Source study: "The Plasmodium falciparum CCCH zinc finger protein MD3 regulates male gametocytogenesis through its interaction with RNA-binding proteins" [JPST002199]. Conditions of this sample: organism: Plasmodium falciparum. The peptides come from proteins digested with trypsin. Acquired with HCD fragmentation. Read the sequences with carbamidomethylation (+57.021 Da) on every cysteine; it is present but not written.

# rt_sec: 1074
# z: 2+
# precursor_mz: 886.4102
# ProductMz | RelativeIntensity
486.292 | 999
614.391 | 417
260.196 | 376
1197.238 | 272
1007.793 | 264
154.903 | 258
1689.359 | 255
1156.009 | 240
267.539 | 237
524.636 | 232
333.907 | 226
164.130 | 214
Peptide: ENNNNNDDEVKPELK
Assignment confidence: 60%
Other contenders: none in contention
Annotation: y4 = 486.292, y5 = 614.391, y2 = 260.196